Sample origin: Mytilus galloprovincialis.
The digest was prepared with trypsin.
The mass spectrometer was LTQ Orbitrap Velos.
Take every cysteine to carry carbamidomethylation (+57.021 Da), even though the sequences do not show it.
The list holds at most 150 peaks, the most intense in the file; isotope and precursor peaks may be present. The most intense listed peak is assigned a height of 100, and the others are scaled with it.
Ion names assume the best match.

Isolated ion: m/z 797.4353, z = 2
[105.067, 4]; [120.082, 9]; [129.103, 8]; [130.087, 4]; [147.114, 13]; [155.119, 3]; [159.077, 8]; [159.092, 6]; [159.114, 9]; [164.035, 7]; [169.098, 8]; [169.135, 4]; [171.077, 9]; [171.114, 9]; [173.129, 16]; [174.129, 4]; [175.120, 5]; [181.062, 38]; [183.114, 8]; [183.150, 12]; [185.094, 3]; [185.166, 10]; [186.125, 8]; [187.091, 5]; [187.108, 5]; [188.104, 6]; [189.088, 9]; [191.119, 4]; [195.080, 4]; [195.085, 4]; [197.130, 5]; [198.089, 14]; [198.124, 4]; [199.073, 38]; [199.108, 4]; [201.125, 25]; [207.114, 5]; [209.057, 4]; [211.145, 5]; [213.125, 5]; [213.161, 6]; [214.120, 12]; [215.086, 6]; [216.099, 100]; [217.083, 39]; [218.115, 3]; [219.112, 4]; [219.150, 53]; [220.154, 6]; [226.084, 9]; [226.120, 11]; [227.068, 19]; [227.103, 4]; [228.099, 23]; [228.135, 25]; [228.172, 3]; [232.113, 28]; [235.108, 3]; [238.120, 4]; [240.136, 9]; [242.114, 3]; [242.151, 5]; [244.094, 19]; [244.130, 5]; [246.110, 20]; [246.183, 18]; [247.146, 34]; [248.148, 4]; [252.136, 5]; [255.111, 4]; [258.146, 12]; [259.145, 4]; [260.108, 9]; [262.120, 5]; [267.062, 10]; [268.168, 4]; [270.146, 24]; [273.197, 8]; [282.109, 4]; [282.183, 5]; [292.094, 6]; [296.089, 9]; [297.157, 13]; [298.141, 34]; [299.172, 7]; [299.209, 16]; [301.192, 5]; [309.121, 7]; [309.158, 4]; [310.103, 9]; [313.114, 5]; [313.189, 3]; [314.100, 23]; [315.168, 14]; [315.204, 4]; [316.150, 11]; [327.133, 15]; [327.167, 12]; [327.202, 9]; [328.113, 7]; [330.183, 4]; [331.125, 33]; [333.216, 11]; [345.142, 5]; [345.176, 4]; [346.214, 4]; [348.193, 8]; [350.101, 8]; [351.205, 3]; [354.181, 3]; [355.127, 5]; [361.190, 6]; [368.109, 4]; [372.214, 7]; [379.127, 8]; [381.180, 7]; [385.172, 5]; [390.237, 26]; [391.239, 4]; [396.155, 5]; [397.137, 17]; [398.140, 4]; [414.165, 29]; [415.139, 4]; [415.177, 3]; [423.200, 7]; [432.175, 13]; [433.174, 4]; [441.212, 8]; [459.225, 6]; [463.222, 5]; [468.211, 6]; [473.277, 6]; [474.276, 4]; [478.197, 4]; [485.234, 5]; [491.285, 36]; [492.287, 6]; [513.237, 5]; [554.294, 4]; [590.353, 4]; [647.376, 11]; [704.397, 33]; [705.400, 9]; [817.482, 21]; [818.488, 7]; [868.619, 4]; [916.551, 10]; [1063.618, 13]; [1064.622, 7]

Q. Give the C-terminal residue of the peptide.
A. Lysine (K)

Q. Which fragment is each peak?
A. y1 147.114, y2 246.183, y3 333.216, y4 390.237, y5 491.285, y6 590.353, y7 647.376, y8 704.397, y9 817.482, y10 916.551, y11 1063.618, b2 216.099, b3 331.125, b4 432.175, y1-18 129.103, y1-17 130.087, y2-18 228.172, y3-18 315.204, y5-18 473.277, b2-18 198.089, b2-17 199.073, b3-18 313.114, b3-17 314.100, b4-18 414.165, b5-18 513.237, a2 188.104, int. GGV 214.120, int. GSV-18 226.120, int. TGS-18 228.099, int. IGG 228.135, int. GVT-18 240.136, int. GSV 244.130, int. TGS 246.110, int. GVT 258.146, int. DTV-18 298.141, int. GGVT 315.168, int. DTV 316.150, int. QDT-18 327.133, int. VIGG 327.202, int. TVF-18 330.183, int. QDT 345.142, int. VTGS 345.176, int. VFV 346.214, int. TVF 348.193, int. DTVF 463.222, Imm-F 120.082, y4 iso1 391.239, b4 iso1 433.174, y5-18 iso1 474.276, y5 iso1 492.287, y8 iso1 705.400, y9 iso1 818.488, y11 iso1 1064.622

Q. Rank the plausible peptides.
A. SQDTVFVIGGVTGSVK, probability 0.99